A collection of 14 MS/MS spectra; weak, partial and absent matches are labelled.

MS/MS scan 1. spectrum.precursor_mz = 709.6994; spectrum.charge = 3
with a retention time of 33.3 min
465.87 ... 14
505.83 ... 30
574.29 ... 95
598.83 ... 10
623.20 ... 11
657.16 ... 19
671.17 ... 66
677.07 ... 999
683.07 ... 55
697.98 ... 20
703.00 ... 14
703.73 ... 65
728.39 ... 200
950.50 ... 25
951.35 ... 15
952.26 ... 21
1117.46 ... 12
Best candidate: (+229.16)-RSEAEEGEVRT(+79.97)PTK(+229.16)
P(correct): 85%
Modified residues: a TMT 6/10/11-plex tag on the N-terminus, phosphorylation on T11 and a TMT 6/10/11-plex tag on K14 | Chemical formula: C80[13C]8H150N23[15N]2O33P | Intensity explained: 72% | Protein's organism: Mus musculus
Fragment ions: {"574.29": "y3", "505.83": "y6++", "1117.46": "b8", "677.07": "parent-H3PO4+++", "703.73": "parent-H2O+++"}

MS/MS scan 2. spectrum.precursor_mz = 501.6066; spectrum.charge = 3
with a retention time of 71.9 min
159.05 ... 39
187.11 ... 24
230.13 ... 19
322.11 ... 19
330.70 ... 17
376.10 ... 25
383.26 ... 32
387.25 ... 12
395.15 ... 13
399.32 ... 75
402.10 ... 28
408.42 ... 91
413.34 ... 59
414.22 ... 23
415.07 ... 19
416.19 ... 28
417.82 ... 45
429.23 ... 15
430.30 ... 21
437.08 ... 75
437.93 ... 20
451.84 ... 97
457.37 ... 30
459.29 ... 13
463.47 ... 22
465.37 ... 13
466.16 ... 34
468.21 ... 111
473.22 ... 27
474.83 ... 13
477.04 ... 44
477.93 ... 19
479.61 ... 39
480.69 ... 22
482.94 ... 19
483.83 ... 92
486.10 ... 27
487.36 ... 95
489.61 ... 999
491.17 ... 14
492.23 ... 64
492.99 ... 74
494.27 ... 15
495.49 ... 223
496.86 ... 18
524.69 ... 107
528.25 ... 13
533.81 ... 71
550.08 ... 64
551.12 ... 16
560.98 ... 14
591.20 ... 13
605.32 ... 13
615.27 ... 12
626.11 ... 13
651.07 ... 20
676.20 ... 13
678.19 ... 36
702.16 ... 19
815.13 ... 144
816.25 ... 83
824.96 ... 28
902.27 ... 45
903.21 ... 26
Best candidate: (+229.16)-TFTVSSTLDFR
P(correct): 90%
Modified residues: a TMT 6/10/11-plex tag on the N-terminus | Chemical formula: C65[13C]4H108N15[15N]O21 | Intensity explained: 23% | Protein's organism: Mus musculus
Fragment ions: {"437.08": "y3", "550.08": "y4", "413.34": "y7++", "678.19": "b4", "383.26": "b5++", "533.81": "b8++", "468.21": "b7-H2O++", "524.69": "b8-H2O++", "495.49": "parent-H2O+++", "437.93": "y3 13C", "551.12": "y4 13C"}

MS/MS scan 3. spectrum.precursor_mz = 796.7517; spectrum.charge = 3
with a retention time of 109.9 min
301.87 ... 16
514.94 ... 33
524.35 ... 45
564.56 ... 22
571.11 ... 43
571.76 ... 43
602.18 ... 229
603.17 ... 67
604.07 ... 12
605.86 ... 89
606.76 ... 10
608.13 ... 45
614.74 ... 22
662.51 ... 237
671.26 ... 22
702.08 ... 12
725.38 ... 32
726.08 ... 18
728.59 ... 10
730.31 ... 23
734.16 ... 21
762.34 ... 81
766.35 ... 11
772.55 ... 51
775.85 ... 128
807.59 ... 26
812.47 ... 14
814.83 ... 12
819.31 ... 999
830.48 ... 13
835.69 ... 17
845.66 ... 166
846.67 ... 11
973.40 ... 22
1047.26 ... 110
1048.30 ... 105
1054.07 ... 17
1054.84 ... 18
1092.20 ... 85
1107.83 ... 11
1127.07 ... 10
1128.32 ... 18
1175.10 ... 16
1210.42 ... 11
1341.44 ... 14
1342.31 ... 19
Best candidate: (+229.16)-VSASNPWGISLPSEPSEFVR
P(correct): 60%
Fragment ions: {"734.16": "y6", "1047.26": "y9", "524.35": "y9++", "514.94": "b8++", "614.74": "b10++", "605.86": "b10-H2O++", "662.51": "b11-H2O++", "819.31": "b14-H2O++"}

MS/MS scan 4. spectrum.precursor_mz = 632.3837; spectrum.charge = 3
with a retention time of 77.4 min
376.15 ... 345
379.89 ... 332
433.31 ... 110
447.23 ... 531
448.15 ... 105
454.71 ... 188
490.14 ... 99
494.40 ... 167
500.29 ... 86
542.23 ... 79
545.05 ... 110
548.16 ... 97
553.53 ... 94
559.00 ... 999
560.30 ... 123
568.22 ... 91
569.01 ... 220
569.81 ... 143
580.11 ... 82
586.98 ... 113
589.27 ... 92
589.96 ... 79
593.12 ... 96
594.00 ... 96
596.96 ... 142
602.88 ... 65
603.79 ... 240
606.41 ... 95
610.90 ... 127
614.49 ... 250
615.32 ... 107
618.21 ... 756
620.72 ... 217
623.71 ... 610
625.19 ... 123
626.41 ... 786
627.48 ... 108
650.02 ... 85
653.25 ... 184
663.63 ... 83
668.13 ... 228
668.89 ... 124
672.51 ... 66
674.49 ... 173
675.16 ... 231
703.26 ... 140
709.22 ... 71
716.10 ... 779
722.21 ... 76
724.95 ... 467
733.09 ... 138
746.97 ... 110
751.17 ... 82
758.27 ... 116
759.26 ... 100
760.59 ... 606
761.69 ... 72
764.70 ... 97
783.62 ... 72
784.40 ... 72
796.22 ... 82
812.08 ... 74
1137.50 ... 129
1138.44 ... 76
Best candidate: (+229.16)-VNLPAALNDPTLAK(+229.16)
P(correct): 99%
Modified residues: a TMT 6/10/11-plex tag on the N-terminus and a TMT 6/10/11-plex tag on K14 | Chemical formula: C80[13C]8H149N19[15N]2O24 | Intensity explained: 46% | Protein's organism: Mus musculus
Fragment ions: {"376.15": "y1", "447.23": "y2", "560.30": "y3", "758.27": "y5", "379.89": "y5++", "494.40": "y7++", "784.40": "y13++", "653.25": "b4", "454.71": "b7++", "1137.50": "b9", "618.21": "b10++", "724.95": "b12++", "760.59": "b13++", "716.10": "b12-H2O++", "626.41": "parent-H2O+++", "448.15": "y2 13C", "1138.44": "b9 13C"}

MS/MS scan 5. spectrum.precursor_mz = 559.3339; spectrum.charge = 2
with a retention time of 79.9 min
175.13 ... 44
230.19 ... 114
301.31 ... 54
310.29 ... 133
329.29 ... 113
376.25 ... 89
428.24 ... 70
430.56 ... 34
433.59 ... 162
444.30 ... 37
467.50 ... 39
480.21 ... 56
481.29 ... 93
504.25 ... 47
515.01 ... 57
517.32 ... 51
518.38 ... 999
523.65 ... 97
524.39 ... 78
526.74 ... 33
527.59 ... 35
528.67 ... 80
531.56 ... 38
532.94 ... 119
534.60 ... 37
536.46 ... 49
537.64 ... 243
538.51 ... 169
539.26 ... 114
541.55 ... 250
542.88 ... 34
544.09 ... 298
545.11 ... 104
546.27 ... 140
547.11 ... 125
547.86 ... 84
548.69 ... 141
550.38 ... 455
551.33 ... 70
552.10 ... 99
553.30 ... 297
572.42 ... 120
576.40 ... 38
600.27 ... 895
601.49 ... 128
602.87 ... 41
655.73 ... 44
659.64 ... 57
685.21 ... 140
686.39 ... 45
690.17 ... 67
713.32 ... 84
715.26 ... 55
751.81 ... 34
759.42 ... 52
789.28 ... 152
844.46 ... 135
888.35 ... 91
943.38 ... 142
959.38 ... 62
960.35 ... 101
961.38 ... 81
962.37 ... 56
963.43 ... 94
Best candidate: (+229.16)-VVGDLMVR
P(correct): 98%
Modified residues: a TMT 6/10/11-plex tag on the N-terminus | Chemical formula: C46[13C]4H89N12[15N]O13S | Intensity explained: 40% | Protein's organism: Mus musculus
Fragment ions: {"175.13": "y1", "518.38": "y4", "690.17": "y6", "789.28": "y7", "329.29": "b1", "428.24": "b2", "600.27": "b4", "713.32": "b5", "844.46": "b6", "943.38": "b7", "301.31": "a1", "550.38": "parent-H2O++"}

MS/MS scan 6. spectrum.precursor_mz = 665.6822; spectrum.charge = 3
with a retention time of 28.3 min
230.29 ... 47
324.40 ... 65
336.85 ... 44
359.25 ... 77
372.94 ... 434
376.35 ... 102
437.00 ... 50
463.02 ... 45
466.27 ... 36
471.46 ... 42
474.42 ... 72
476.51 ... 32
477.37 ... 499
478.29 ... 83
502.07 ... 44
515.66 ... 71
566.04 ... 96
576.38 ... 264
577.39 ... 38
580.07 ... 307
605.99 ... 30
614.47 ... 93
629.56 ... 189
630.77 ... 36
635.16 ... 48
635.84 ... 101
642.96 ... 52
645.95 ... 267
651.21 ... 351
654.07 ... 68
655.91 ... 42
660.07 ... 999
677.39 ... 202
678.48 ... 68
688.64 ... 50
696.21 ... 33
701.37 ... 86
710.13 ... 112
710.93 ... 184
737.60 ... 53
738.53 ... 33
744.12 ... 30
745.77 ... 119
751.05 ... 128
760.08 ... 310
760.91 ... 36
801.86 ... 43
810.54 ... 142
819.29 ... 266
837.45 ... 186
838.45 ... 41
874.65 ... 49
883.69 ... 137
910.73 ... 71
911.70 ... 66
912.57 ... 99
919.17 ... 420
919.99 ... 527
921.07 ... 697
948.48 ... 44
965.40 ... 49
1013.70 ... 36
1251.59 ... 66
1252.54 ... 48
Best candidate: (+229.16)-ENRDQSAQC(+57.02)TVTK(+229.16)
P(correct): 99%
Modified residues: a TMT 6/10/11-plex tag on the N-terminus, carbamidomethylation on C9 and a TMT 6/10/11-plex tag on K13 | Chemical formula: C75[13C]8H141N23[15N]2O29S | Intensity explained: 43% | Protein's organism: Mus musculus
Fragment ions: {"376.35": "y1", "477.37": "y2", "576.38": "y3", "677.39": "y4", "837.45": "y5", "965.40": "y6", "1251.59": "y9", "819.29": "y12++", "629.56": "b3", "372.94": "b4++", "580.07": "b8++", "710.13": "b10++", "760.08": "b11++", "810.54": "b12++", "701.37": "b10-H2O++", "751.05": "b11-H2O++", "651.21": "b9-H2O++ or b9-NH3++", "478.29": "y2 13C", "577.39": "y3 13C", "678.48": "y4 13C", "838.45": "y5 13C", "1252.54": "y9 13C"}

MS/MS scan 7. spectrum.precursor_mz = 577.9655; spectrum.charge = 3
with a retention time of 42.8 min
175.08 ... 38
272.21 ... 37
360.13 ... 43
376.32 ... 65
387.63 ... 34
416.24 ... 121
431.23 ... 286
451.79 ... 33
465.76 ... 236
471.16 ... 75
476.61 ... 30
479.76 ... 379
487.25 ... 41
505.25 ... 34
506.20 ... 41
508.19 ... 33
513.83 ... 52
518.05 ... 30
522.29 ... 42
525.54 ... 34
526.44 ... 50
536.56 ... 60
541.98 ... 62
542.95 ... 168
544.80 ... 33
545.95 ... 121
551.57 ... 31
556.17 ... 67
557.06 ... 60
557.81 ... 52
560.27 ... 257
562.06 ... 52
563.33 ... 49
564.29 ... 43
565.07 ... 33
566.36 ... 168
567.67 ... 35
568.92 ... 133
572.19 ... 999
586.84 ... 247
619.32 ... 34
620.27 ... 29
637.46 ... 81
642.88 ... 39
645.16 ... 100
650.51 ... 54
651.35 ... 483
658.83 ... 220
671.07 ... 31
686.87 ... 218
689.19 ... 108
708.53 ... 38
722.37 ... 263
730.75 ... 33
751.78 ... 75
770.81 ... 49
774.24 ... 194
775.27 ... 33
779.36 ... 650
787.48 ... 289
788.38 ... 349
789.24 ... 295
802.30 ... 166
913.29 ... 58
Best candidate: (+229.16)-GEASAERLEEAANR
P(correct): 99%
Modified residues: a TMT 6/10/11-plex tag on the N-terminus | Chemical formula: C67[13C]4H119N22[15N]O27 | Intensity explained: 63% | Protein's organism: Mus musculus
Fragment ions: {"175.08": "y1", "360.13": "y3", "431.23": "y4", "560.27": "y5", "689.19": "y6", "802.30": "y7", "479.76": "y8++", "658.83": "y12++", "416.24": "b2", "487.25": "b3", "645.16": "b5", "774.24": "b6", "465.76": "b7++", "522.29": "b8++", "586.84": "b9++", "651.35": "b10++", "686.87": "b11++", "722.37": "b12++", "779.36": "b13++", "556.17": "b4-H2O", "572.19": "parent-H2O+++", "775.27": "b6 13C"}

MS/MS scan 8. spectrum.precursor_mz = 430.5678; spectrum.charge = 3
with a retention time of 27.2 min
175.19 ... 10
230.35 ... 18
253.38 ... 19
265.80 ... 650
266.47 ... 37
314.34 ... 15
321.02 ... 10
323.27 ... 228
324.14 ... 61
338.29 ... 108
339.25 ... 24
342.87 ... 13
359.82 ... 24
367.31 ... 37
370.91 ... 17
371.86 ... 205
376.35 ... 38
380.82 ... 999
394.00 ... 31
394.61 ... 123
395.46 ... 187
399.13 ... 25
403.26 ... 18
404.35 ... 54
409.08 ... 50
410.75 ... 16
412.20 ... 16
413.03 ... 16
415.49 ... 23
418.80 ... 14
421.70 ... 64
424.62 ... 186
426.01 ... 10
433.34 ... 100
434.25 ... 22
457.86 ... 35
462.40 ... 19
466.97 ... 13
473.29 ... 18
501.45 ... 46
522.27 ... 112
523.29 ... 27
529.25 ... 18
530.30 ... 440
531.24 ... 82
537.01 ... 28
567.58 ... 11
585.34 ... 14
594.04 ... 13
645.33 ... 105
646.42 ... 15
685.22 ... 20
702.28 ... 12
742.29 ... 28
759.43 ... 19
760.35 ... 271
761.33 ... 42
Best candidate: (+229.16)-HYDDPGK(+229.16)
P(correct): 99%
Modified residues: a TMT 6/10/11-plex tag on the N-terminus and a TMT 6/10/11-plex tag on K7 | Chemical formula: C52[13C]8H90N12[15N]2O17 | Intensity explained: 68%
Fragment ions: {"376.35": "y1", "433.34": "y2", "367.31": "b1", "457.86": "b6++", "265.80": "b2++ or y3++", "323.27": "y4++ or b3++", "371.86": "b4-H2O++ or y5-H2O++", "380.82": "y5++ or b4++", "530.30": "y3 or b2", "645.33": "b3 or y4", "760.35": "b4 or y5", "424.62": "parent-H2O+++", "434.25": "y2 13C"}

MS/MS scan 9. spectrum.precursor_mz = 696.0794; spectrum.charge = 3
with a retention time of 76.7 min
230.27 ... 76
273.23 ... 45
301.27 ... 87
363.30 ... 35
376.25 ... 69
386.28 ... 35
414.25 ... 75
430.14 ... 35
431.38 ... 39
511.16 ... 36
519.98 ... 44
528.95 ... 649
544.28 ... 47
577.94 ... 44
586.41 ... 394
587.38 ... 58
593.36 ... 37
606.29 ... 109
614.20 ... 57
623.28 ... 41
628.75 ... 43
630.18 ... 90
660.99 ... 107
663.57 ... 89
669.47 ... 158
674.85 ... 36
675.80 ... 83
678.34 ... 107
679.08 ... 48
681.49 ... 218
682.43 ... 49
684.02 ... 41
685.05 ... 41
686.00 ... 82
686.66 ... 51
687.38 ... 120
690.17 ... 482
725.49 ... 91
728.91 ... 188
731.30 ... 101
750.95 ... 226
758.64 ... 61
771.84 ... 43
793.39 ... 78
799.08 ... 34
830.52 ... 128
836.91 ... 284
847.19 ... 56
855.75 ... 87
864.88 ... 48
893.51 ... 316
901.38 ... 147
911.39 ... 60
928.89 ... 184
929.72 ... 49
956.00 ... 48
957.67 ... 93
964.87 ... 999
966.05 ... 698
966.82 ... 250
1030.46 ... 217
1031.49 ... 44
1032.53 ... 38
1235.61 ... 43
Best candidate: (+229.16)-ALSETVAEQSVRPLK(+229.16)
P(correct): 99%
Modified residues: a TMT 6/10/11-plex tag on the N-terminus and a TMT 6/10/11-plex tag on K15 | Chemical formula: C86[13C]8H162N22[15N]2O28 | Intensity explained: 51% | Protein's organism: Mus musculus
Fragment ions: {"376.25": "y1", "586.41": "y3", "528.95": "y7++", "593.36": "y8++", "628.75": "y9++", "678.34": "y10++", "728.91": "y11++", "793.39": "y12++", "836.91": "y13++", "893.51": "y14++", "301.27": "b1", "414.25": "b2", "630.18": "b4", "731.30": "b5", "830.52": "b6", "901.38": "b7", "1030.46": "b8", "623.28": "b10++", "750.95": "b12++", "855.75": "b14++", "725.49": "y4-NH3", "669.47": "y10-H2O++", "614.20": "b10-H2O++", "273.23": "a1", "386.28": "a2", "690.17": "parent-H2O+++", "587.38": "y3 13C", "1031.49": "b8 13C"}

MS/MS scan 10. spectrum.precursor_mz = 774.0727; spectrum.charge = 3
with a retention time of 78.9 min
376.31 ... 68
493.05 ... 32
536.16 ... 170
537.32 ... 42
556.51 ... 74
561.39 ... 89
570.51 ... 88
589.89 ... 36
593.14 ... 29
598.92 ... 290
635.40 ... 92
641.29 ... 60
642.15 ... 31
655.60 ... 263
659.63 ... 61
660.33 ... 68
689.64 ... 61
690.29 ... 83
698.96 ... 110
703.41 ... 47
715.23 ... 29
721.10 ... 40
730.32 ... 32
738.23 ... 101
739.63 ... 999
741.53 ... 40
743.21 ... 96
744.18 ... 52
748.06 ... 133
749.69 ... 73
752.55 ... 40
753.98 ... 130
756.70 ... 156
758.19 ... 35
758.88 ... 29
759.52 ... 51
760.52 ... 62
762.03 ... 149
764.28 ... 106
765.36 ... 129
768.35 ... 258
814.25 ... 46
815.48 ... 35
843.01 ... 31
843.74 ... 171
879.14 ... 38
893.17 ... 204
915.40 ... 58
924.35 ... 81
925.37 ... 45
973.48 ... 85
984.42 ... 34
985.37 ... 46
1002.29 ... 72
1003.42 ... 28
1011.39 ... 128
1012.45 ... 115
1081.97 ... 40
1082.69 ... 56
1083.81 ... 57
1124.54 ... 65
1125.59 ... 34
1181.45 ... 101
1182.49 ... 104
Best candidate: (+229.16)-EVLSGVTSHGLSC(+57.02)EVC(+57.02)K(+229.16)
P(correct): 99%
Modified residues: a TMT 6/10/11-plex tag on the N-terminus, carbamidomethylation on C13, carbamidomethylation on C16 and a TMT 6/10/11-plex tag on K17 | Chemical formula: C92[13C]8H168N24[15N]2O32S2 | Intensity explained: 45% | Protein's organism: Mus musculus
Fragment ions: {"376.31": "y1", "536.16": "y2", "635.40": "y3", "764.28": "y4", "924.35": "y5", "1011.39": "y6", "1124.54": "y7", "1181.45": "y8", "659.63": "y9++", "703.41": "y10++", "753.98": "y11++", "715.23": "b5", "915.40": "b7", "570.51": "b9++", "598.92": "b10++", "655.60": "b11++", "698.96": "b12++", "843.74": "b14++", "893.17": "b15++", "984.42": "b8-H2O", "561.39": "b9-H2O++", "768.35": "parent-H2O+++", "537.32": "y2 13C", "925.37": "y5 13C", "1125.59": "y7 13C"}

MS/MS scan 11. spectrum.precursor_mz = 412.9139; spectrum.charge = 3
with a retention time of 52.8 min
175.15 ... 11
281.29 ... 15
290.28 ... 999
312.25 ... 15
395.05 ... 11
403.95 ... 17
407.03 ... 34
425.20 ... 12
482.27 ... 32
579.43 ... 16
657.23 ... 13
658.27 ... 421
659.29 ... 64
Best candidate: (+229.16)-ILSDPGLHR
P(correct): 99%
Modified residues: a TMT 6/10/11-plex tag on the N-terminus | Chemical formula: C52[13C]4H94N15[15N]O15 | Intensity explained: 92% | Protein's organism: Mus musculus
Fragment ions: {"482.27": "y4", "579.43": "y5", "290.28": "y5++", "658.27": "b4", "659.29": "b4 13C"}

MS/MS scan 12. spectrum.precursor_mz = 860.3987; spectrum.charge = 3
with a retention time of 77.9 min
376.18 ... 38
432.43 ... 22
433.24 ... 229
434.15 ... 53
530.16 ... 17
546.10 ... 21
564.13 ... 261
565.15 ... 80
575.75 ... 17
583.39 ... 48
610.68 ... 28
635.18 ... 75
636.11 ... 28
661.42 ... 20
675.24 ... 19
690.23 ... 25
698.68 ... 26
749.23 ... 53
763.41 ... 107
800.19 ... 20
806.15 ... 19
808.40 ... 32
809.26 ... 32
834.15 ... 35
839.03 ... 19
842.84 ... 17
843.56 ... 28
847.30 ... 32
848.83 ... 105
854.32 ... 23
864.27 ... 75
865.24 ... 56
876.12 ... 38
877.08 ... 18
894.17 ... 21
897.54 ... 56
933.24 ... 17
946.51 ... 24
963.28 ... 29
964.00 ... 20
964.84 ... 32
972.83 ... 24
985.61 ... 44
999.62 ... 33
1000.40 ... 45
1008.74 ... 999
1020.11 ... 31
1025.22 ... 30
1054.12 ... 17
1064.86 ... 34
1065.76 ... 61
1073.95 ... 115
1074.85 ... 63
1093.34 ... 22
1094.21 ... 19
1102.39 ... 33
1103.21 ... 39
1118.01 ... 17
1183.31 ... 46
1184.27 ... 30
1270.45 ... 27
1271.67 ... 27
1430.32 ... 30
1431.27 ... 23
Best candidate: (+229.16)-TTEEDAGSYSC(+57.02)WVDNAMGK(+229.16)
P(correct): 99%
Modified residues: a TMT 6/10/11-plex tag on the N-terminus, carbamidomethylation on C11 and a TMT 6/10/11-plex tag on K19 | Chemical formula: C103[13C]8H169N25[15N]2O39S2 | Intensity explained: 62% | Protein's organism: Mus musculus
Fragment ions: {"376.18": "y1", "433.24": "y2", "564.13": "y3", "635.18": "y4", "749.23": "y5", "864.27": "y6", "963.28": "y7", "698.68": "y10++", "690.23": "b4", "933.24": "b7", "1183.31": "b9", "1270.45": "b10", "972.83": "b15++", "1008.74": "b16++", "1073.95": "b17++", "1102.39": "b18++", "847.30": "y6-NH3", "1093.34": "b18-H2O++", "434.15": "y2 13C", "565.15": "y3 13C", "636.11": "y4 13C", "1184.27": "b9 13C"}

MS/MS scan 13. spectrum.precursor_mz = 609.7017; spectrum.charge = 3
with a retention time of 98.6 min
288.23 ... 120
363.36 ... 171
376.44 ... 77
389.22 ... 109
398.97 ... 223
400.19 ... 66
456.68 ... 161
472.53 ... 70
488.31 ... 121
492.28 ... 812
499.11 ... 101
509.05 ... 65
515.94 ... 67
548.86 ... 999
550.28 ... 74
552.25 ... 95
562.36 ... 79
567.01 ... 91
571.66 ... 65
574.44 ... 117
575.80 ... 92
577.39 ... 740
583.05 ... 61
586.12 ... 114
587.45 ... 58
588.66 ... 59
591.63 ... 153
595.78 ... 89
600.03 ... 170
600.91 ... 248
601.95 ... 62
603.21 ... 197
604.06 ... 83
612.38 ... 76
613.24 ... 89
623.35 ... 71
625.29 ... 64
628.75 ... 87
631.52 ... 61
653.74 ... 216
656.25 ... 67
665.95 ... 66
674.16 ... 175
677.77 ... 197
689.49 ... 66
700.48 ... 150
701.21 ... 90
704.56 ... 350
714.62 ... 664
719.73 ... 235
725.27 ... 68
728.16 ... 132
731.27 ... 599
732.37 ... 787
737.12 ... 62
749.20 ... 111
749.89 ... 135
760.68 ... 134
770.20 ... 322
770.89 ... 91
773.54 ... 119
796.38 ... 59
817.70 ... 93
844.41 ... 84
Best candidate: (+229.16)-LSQQLLALGADVTLR
P(correct): 99%
Modified residues: a TMT 6/10/11-plex tag on the N-terminus | Chemical formula: C78[13C]4H144N21[15N]O24 | Intensity explained: 41% | Protein's organism: Mus musculus
Fragment ions: {"288.23": "y2", "389.22": "y3", "488.31": "y4", "603.21": "y5", "674.16": "y6", "731.27": "y7", "844.41": "y8", "492.28": "b7++", "548.86": "b8++", "577.39": "b9++", "719.73": "b12++", "770.20": "b13++", "656.25": "y6-H2O", "604.06": "y5 13C"}

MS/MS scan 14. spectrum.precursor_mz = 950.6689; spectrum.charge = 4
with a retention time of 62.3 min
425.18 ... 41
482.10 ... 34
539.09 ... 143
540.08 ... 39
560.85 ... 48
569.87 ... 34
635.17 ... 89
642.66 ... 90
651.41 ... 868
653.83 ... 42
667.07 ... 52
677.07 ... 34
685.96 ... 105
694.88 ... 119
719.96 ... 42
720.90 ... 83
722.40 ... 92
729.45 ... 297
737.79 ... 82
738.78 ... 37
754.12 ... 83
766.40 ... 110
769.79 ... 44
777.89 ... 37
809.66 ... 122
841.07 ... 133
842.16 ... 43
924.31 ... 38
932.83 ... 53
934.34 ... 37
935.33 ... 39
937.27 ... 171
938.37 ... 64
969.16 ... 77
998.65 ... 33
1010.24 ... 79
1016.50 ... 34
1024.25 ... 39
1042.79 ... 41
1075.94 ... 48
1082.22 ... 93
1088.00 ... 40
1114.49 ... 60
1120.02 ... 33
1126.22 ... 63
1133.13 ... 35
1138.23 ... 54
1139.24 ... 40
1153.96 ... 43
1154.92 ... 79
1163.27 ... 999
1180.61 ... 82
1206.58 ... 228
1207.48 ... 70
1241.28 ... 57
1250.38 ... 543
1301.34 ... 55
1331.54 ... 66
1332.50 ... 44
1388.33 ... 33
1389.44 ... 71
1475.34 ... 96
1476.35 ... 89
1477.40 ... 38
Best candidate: (+229.16)-QGGYSSQSNYSSPGSSQSYSGPASSYQSSQGGYSR
P(correct): 99%
Modified residues: a TMT 6/10/11-plex tag on the N-terminus | Chemical formula: C155[13C]4H232N45[15N]O63 | Intensity explained: 70% | Protein's organism: Mus musculus
Fragment ions: {"425.18": "y3", "482.10": "y4", "539.09": "y5", "667.07": "y6", "754.12": "y7", "841.07": "y8", "969.16": "y9", "737.79": "y14++", "766.40": "y15++", "809.66": "y16++", "1206.58": "y24++", "1250.38": "y25++", "1331.54": "y26++", "635.17": "b4", "722.40": "b5", "937.27": "b7", "1024.25": "b8", "1138.23": "b9", "1301.34": "b10", "651.41": "b10++", "694.88": "b11++", "1475.34": "b12", "1082.22": "b19-H2O++", "1163.27": "b21++ or y23++", "540.08": "y5 13C", "842.16": "y8 13C", "938.37": "b7 13C", "1139.24": "b9 13C", "1476.35": "b12 13C"}

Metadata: Taxon: Mus musculus. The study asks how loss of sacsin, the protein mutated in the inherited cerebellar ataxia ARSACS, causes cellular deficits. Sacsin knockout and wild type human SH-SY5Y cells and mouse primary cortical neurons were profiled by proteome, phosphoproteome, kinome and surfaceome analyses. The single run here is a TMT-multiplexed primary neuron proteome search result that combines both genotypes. Proteins were digested with trypsin. Fragmented by CID. Fragment m/z values are accurate only to about 0.5.